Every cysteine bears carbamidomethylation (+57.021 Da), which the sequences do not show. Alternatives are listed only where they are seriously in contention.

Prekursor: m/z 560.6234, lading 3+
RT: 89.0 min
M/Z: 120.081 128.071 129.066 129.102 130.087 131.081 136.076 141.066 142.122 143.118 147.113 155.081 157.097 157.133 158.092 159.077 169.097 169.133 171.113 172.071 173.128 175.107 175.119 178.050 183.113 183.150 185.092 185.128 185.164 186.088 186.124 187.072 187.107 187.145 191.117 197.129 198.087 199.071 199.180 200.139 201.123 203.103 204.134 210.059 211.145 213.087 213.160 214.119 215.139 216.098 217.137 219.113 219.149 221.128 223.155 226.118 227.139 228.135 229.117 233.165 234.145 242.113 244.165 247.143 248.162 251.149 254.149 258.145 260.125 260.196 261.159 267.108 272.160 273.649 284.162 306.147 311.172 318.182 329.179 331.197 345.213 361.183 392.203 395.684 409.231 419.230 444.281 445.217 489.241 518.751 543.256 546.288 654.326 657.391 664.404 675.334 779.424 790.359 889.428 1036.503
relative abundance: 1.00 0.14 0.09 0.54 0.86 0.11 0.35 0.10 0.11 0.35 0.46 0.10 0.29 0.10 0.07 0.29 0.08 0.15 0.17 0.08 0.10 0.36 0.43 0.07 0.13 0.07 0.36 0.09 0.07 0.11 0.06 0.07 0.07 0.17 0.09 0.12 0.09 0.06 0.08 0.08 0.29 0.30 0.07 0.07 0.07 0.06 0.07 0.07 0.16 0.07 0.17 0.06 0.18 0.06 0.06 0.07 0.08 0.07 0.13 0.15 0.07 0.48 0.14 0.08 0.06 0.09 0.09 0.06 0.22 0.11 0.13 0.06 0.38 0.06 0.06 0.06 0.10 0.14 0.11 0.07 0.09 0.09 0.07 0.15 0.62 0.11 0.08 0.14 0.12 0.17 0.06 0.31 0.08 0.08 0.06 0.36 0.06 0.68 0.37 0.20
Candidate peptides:
1) TTGITGLFVN(+0.98)EHPHR 0.99
Calculated mass: 1678.8427 Da; Precursor error: +3.4 ppm; Explained intensity: 43%; Bonds covered: 10 of 14; Source protein: Probable NADH dehydrogenase [ubiquinone] 1 alpha subcomplex subunit 5 (ndua-5, Q18359); Species: Caenorhabditis elegans; Neutral mass: 1678.848 Da; Residues whose order the peaks leave open: T5-L7, P13-H14
Labelled peaks: F immonium 120.081 | y1-NH3 158.092 | a2 175.107 | y1 175.119 | b2-H2O 185.092 | b2 203.103 | b3-H2O 242.113 | internal TGI-H2O 254.149 | b3 260.125 | internal TGI 272.160 | y4++ 273.649 | internal GLF 318.182 | internal GITG 329.179 | y3-NH3 392.203 | y6++ 395.684 | y3 409.231 | internal TGLF 419.230 | y7++ 445.217 | y8++ 518.751 | y4 546.288 | y11++ 654.326 | y5 675.334 | y6 790.359 | y7 889.428 | y8 1036.503

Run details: Species in the dataset: Caenorhabditis elegans and Homo sapiens. The peptides come from proteins digested with trypsin. The spectra come from Q Exactive HF, and fragmentation was by HCD.